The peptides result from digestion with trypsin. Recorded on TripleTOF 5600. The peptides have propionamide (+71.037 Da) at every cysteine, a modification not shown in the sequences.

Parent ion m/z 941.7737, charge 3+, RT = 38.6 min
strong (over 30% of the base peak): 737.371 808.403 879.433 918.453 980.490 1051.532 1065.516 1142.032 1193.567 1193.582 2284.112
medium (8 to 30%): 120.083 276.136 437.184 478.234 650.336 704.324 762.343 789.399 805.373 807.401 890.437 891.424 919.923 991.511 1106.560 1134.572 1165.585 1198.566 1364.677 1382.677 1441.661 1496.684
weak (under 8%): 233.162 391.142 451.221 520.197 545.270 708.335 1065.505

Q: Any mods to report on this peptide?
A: Yes, namely oxidation on M14.

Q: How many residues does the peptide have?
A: 25 residues.

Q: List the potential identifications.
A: EKLCYVALDFENEM(ox)ATAASSSSLEK, 99%

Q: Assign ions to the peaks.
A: Imm-F (120.083) | int. CYV (437.184) | b4 (545.270) | y6 (650.336) | b5 (708.335) | y7 (737.371) | b6-H2O (789.399) | b6 (807.401) | y8 (808.403) | y9 (879.433) | y10 (980.490) | b8 (991.511) | y11 (1051.532) | b9 (1106.560) | y12 (1198.566) | b11-H2O (1364.677) | b11 (1382.677) | y14 (1441.661) | b12 (1496.684)

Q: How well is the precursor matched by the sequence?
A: +0.1 ppm, based on a calculated m/z of 941.7736.

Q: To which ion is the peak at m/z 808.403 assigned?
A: The signal at m/z 808.403 corresponds to y8, namely the last 8 residues (ASSSSLEK), charge 1+.

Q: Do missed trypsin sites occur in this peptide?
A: Uncut after K2; total 1.

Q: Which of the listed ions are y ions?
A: y6, y7, y8, y9, y10, y11, y12 and y14.